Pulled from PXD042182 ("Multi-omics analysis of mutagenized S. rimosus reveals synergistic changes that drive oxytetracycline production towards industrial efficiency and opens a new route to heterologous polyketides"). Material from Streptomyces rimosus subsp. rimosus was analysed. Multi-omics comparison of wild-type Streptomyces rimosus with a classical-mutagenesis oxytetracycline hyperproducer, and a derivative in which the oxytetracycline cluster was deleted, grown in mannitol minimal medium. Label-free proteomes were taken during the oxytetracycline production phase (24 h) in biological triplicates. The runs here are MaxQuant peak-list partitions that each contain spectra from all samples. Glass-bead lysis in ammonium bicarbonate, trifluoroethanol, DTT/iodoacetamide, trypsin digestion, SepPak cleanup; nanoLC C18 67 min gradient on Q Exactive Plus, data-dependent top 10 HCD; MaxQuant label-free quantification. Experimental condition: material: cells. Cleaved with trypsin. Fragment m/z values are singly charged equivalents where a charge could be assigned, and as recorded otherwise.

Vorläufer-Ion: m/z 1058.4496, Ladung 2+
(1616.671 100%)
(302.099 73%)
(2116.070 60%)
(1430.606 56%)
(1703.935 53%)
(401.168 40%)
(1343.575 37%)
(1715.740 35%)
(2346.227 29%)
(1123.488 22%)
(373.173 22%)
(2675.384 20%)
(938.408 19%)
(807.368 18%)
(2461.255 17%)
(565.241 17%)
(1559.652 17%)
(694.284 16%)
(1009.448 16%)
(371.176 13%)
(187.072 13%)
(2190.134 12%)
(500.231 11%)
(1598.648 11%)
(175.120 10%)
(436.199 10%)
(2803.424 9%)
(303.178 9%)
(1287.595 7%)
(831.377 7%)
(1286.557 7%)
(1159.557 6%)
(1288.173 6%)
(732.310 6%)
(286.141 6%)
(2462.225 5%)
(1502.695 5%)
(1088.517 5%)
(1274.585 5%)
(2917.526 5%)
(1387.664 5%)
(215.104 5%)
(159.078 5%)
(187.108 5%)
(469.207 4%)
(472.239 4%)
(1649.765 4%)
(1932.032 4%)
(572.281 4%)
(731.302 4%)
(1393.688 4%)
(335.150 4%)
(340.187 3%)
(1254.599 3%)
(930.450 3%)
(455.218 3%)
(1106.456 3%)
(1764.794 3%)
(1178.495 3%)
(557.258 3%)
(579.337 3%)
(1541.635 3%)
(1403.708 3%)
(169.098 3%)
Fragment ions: 159.08 a2+; 175.12 y1+; 187.07 b2+; 187.11 internal DV-CO; 215.10 internal DV; 286.14 internal ADV; 302.10 b3+; 335.15 y2+; 373.17 a4+; 401.17 b4+; 436.20 y3+; 472.24 a5+; 500.23 b5+; 557.26 b6+; 565.24 y4+; 694.28 y5+; 807.37 y6+; 938.41 y7+; 1009.45 y8+; 1106.46 y9-NH3+; 1123.49 y9+; 1178.50 b12+; 1286.56 y10+; 1343.58 y11+; 1430.61 y12+; 1541.64 y13-H2O+; 1559.65 y13+; 1598.65 y14-H2O+; 1616.67 y14+; 1715.74 y15+
Proposed peptides:
  DADVVGESGYNAMLEETC[+57.0215]R, probability 99%
Modifications: carbamidomethylation on C18
Intensity explained: 64%
Bond coverage: 17 of 18
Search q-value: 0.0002
From protein: Arginine--tRNA ligase (argS3, A0ABY3Z4H3)
Protein positions: 266-284